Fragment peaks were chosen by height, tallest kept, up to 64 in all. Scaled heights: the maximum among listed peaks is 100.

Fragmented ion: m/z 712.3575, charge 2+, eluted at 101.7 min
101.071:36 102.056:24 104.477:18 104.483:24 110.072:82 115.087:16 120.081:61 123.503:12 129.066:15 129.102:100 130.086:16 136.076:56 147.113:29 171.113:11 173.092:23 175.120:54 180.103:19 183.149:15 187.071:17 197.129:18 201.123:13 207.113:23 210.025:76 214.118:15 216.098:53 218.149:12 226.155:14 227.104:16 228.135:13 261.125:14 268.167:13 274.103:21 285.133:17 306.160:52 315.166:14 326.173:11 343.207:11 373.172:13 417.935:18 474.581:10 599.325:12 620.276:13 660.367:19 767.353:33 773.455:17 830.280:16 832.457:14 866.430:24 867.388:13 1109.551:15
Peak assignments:
m/z 175.120: y1
m/z 306.160: y2
m/z 620.276: y6
m/z 767.353: y7
m/z 866.430: y8
m/z 1109.551: y10
m/z 216.098: b2
m/z 315.166: b3
m/z 120.081: immonium F
Shortlist: {"TNVDKVFAAGDMR": "90%"}
Mods: none | Formula: C60H98N18O20S | Monoisotopic mass: 1422.6925 Da | Mass error: +5.5 ppm | Matched intensity: 26% | Bond coverage: 7 of 12 | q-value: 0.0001 | Protein: Glutamate synthase [NADPH] small chain (BB4841, A0A0H3LRU8) | Position in protein: 448-460 | Stretches of unproven order: T1-N2, D4-K5, A8-D11

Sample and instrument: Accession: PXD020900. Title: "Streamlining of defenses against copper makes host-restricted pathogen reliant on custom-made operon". The sample analysed here came from Bordetella bronchiseptica. Peptides were produced with trypsin as the protease. These spectra were measured on Q Exactive.